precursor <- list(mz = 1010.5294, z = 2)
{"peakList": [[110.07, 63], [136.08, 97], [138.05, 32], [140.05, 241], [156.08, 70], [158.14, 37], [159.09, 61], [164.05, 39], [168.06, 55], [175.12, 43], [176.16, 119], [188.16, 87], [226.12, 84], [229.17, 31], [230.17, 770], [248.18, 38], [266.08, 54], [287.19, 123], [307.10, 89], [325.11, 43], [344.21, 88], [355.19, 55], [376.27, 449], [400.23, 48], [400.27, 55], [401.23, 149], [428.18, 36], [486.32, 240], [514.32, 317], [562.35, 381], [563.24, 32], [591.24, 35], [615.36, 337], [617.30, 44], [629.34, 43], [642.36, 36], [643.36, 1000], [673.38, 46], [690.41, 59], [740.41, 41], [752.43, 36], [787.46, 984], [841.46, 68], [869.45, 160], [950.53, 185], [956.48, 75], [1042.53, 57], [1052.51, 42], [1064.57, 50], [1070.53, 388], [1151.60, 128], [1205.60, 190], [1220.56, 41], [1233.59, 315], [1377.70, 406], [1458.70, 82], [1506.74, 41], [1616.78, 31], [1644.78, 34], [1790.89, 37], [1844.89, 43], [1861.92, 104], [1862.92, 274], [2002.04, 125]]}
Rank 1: [+229.1629]-GGGLEPESNYPQWK[+229.1629]
Confidence in the match: confident
Mods: a TMT 6/10/11-plex tag on the N-terminus and a TMT 6/10/11-plex tag on K14
Molecular formula: C86[13C]8H140N20[15N]2O27
Monoisotopic mass: 2019.0467 Da
Precursor error: -1.2 ppm
Explained intensity: 79%
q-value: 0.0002
Residues the ladder does not order: none
Interpreted peaks: 136.08 [Y immonium], 159.09 [W immonium], 226.12 [int PQ], 230.17 [intact tag], 287.19 [b1], 344.21 [b2], 376.27 [y1], 401.23 [b3], 428.18 [int PESN], 486.32 [a4], 514.32 [b4], 562.35 [y2], 591.24 [int PESNY], 615.36 [a5], 643.36 [b5], 673.38 [y3-NH3], 690.41 [y3], 740.41 [b6], 787.46 [y4], 841.46 [a7], 869.45 [b7], 950.53 [y5], 956.48 [b8], 1042.53 [a9], 1052.51 [b9-H2O], 1064.57 [y6], 1070.53 [b9], 1151.60 [y7], 1205.60 [a10], 1233.59 [b10], 1377.70 [y9], 1458.70 [b12], 1506.74 [y10], 1616.78 [a13], 1644.78 [b13]

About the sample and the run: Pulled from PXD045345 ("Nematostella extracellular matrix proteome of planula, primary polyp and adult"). Species sampled: Nematostella vectensis. The enzyme used for digestion was trypsin. Note that the instrument was Q Exactive.